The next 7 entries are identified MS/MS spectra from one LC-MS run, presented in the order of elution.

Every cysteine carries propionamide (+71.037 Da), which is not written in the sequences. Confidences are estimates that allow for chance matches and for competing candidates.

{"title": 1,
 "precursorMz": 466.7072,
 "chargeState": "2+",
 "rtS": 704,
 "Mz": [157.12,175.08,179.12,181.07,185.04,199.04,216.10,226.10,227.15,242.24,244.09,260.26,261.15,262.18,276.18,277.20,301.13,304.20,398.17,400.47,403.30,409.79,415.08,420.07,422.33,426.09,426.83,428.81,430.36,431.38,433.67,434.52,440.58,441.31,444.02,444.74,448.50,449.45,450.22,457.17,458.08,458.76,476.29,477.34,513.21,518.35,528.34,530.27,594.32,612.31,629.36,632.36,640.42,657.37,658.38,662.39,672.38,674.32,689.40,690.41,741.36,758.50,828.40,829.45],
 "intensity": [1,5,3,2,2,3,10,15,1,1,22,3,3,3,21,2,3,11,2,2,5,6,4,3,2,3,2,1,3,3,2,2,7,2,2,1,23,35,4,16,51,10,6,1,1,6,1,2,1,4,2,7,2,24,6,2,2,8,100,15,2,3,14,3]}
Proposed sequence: NEGNDVER
Confidence in the match: very high
Runners-up: -
Molecular formula: C35H57N13O17 | Calculated mass: 931.3995 Da | From protein: GMP synthase [glutamine-hydrolyzing] (guaA, Q18CT8) | Order not fixed by the main ion series: none
Matched peaks:
  175.08 y(1)
  216.10 a(2)
  226.10 b(2)-H2O
  244.09 b(2)
  301.13 b(3)
  304.20 y(2)
  403.30 y(3)
  409.79 y(7)²⁺
  415.08 b(4)
  458.08 precursor-H2O²⁺
  518.35 y(4)
  530.27 b(5)
  612.31 b(6)-NH3
  629.36 b(6)
  632.36 y(5)
  689.40 y(6)
  690.41 y(6)+i
  741.36 b(7)-NH3

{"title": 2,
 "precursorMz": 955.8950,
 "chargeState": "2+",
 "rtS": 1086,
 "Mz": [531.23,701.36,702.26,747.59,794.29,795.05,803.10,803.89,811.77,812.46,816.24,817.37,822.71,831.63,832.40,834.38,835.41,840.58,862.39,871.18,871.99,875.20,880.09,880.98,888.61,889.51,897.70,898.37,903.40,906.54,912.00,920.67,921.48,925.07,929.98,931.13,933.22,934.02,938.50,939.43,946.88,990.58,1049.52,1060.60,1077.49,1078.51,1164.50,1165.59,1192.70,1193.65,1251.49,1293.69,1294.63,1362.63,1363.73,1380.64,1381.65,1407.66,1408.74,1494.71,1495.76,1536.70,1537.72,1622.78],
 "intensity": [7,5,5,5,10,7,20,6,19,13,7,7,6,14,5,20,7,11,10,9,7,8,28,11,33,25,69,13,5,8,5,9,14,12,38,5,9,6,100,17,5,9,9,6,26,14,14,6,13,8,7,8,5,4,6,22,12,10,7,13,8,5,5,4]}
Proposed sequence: TGTDENTDSKDSENQGNV
Confidence in the match: very high
Runners-up: -
Molecular formula: C72H115N23O38 | Calculated mass: 1909.7773 Da | From protein: Membrane protein (CD630_20560, Q188C6) | Order not fixed by the main ion series: T1-D4
Matched peaks:
  531.23 y(5)
  701.36 b(7)-H2O
  702.26 b(7)-NH3
  747.59 y(7)
  816.24 b(8)-H2O
  834.38 b(8)
  835.41 b(8)+i
  840.58 b(16)²⁺
  862.39 y(8)
  888.61 b(17)-H2O²⁺
  897.70 b(17)²⁺
  903.40 b(9)-H2O
  921.48 b(9)
  946.88 precursor-H2O²⁺
  990.58 y(9)
  1049.52 b(10)
  1060.60 y(10)-NH3
  1077.49 y(10)
  1078.51 y(10)+i
  1164.50 b(11)
  1165.59 b(11)+i
  1192.70 y(11)
  1193.65 y(11)+i
  1251.49 b(12)
  1293.69 y(12)
  1294.63 y(12)+i
  1362.63 b(13)-H2O
  1363.73 b(13)-NH3
  1380.64 b(13)
  1381.65 b(13)+i
  1407.66 y(13)
  1408.74 y(13)+i
  1494.71 b(14)
  1495.76 b(14)+i
  1536.70 y(14)
  1537.72 y(14)+i
  1622.78 b(15)

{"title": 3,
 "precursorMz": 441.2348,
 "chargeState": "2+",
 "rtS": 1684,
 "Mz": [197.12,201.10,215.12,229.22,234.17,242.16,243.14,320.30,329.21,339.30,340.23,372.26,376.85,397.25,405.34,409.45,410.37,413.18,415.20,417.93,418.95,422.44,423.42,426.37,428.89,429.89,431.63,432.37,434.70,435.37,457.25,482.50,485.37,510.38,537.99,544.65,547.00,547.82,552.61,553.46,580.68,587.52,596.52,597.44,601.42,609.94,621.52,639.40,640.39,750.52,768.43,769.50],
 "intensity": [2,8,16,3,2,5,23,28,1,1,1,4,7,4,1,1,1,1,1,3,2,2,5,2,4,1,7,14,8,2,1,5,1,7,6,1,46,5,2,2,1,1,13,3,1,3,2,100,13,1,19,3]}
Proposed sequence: IEEIYSK
Confidence in the match: high
Runners-up: -
Molecular formula: C40H64N8O14 | Calculated mass: 880.4542 Da | Order not fixed by the main ion series: Y5-K7
Matched peaks:
  215.12 a(2)
  243.14 b(2)
  320.30 y(5)²⁺
  372.26 b(3)
  397.25 y(3)
  432.37 precursor-H2O²⁺
  510.38 y(4)
  639.40 y(5)
  640.39 y(5)+i
  768.43 y(6)
  769.50 y(6)+i

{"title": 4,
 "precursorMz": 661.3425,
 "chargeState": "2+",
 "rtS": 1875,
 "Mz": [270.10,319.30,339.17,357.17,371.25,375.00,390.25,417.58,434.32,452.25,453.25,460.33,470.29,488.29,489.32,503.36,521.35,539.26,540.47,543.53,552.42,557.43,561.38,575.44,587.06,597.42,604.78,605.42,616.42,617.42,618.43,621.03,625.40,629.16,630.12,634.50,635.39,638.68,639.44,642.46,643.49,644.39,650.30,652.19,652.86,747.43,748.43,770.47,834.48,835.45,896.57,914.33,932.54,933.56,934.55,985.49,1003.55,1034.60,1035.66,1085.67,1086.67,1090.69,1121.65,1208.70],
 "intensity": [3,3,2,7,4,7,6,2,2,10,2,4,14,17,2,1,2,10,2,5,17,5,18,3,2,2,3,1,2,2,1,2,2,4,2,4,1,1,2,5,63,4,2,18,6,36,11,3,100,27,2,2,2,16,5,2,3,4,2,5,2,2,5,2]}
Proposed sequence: ISSTVSPM[Oxidation]IASGR
Confidence in the match: very high
Runners-up: -
Molecular formula: C54H96N16O20S | Calculated mass: 1320.6708 Da | From protein: Iron-dependent hydrogenase (CD630_08930, Q18A87) | Order not fixed by the main ion series: I1-S2, P7-M8, S11-R13
Matched peaks:
  270.10 b(3)-H2O
  319.30 y(3)
  371.25 b(4)-H2O
  390.25 y(4)
  460.33 a(5)
  470.29 b(5)-H2O
  488.29 b(5)
  489.32 b(5)+i
  503.36 y(5)
  552.42 y(11)-H2O²⁺
  557.43 b(6)-H2O
  561.38 y(11)²⁺
  575.44 b(6)
  652.19 precursor-H2O²⁺
  747.43 y(7)
  748.43 y(7)+i
  834.48 y(8)
  835.45 y(8)+i
  932.54 b(9)
  933.56 y(9)
  934.55 y(9)+i
  985.49 b(10)-H2O
  1003.55 b(10)
  1034.60 y(10)
  1035.66 y(10)+i
  1121.65 y(11)

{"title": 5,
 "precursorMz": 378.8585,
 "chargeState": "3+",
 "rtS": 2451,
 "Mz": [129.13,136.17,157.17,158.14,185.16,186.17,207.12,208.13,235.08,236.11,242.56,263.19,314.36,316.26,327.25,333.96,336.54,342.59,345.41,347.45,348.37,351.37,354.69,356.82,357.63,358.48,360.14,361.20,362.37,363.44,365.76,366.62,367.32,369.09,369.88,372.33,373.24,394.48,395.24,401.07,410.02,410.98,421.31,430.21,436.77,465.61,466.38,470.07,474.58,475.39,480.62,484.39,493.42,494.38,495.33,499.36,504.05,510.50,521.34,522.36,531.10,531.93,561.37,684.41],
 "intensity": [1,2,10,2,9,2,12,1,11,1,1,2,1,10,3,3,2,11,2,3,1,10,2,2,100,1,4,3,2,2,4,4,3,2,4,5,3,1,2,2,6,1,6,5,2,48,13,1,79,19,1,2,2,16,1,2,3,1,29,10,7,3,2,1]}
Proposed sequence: M[Oxidation]GAEVFHSLK
Confidence in the match: very high
Runners-up: -
Molecular formula: C50H79N13O15S | Calculated mass: 1133.5539 Da | From protein: Enolase (eno, Q181T5) | Order not fixed by the main ion series: H7-K10
Matched peaks:
  316.26 y(5)²⁺
  365.76 y(6)²⁺
  430.21 y(7)²⁺
  465.61 y(8)²⁺
  484.39 y(4)
  494.38 y(9)²⁺

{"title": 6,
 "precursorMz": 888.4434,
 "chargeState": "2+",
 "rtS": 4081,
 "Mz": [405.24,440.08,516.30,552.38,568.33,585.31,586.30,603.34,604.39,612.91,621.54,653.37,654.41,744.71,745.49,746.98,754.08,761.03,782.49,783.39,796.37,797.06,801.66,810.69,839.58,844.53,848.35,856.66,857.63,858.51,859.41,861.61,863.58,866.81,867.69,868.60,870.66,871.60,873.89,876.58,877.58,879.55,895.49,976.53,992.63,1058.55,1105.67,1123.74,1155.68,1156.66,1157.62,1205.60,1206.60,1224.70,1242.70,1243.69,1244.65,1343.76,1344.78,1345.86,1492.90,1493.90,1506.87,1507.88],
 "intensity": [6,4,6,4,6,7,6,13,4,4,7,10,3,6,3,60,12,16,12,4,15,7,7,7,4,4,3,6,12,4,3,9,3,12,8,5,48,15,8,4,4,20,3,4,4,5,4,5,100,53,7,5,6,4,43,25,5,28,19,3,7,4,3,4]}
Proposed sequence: VGLYTSPYLETFTER
Confidence in the match: very high
Runners-up: -
Molecular formula: C82H122N18O26 | Calculated mass: 1774.8778 Da | From protein: Dihydrofolate synthase/folylpolyglutamate synthase (folC, Q17ZZ4) | Order not fixed by the main ion series: V1-G2, T13-R15
Matched peaks:
  405.24 y(3)
  516.30 b(5)-H2O
  552.38 y(4)
  603.34 b(6)-H2O
  621.54 b(6)
  653.37 y(5)
  654.41 y(5)+i
  754.08 y(12)²⁺
  782.49 y(6)
  783.39 y(6)+i
  810.69 y(13)²⁺
  863.58 b(8)-H2O
  879.55 precursor-H2O²⁺
  895.49 y(7)
  976.53 b(9)-H2O
  1058.55 y(8)
  1105.67 b(10)-H2O
  1123.74 b(10)
  1155.68 y(9)
  1156.66 y(9)+i
  1206.60 b(11)-H2O
  1242.70 y(10)
  1243.69 y(10)+i
  1343.76 y(11)
  1344.78 y(11)+i
  1506.87 y(12)
  1507.88 y(12)+i

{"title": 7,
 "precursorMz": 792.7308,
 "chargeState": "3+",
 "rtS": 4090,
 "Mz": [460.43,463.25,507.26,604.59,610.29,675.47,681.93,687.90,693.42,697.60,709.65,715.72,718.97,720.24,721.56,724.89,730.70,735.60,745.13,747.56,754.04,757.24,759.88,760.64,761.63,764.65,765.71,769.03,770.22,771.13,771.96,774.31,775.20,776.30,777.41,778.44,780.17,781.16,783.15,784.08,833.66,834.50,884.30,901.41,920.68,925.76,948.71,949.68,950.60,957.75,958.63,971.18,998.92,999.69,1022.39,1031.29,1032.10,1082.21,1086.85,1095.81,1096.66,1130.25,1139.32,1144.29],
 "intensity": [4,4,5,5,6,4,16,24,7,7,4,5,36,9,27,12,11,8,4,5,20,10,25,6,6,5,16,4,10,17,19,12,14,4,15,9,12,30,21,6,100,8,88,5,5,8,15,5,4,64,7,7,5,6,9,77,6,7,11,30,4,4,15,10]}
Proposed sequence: VSEFM[Oxidation]TPMSSIVYANKDVTLK
Confidence in the match: very high
Runners-up: -
Molecular formula: C105H170N24O34S2 | Calculated mass: 2375.1753 Da | From protein: Inositol-5'-monophosphate dehydrogenase (IMP dehydrogenase) (IMPDH) (IMPD) (guaB, Q185K9) | Order not fixed by the main ion series: P7-M8, S9-K16, V18-K21
Matched peaks:
  460.43 y(4)
  463.25 b(4)
  610.29 b(5)
  687.90 y(18)³⁺
  718.97 y(13)²⁺
  759.88 y(20)³⁺
  833.66 y(15)²⁺
  884.30 y(16)²⁺
  901.41 b(16)²⁺
  957.75 y(17)²⁺
  1031.29 y(18)²⁺
  1095.81 y(19)²⁺
  1139.32 y(20)²⁺

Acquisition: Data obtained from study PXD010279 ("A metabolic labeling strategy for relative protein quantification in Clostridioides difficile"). Taxon: Clostridioides difficile 630. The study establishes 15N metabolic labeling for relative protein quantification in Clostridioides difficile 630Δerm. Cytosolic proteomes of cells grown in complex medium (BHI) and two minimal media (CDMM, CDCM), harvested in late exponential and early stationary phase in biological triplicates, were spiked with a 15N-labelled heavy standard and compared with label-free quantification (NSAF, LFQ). Sample conditions: strain: 630Δerm; material: cells; extract: cytosolic protein fraction; medium: brain heart infusion (BHI) complex medium; time: late exponential phase; internal standard: 15N-labelled cells grown on 15N-CDCM. Digest: trypsin. Fragmentation was carried out by CID, with LTQ Orbitrap Velos as the instrument. Fragment m/z values are accurate only to about 0.5.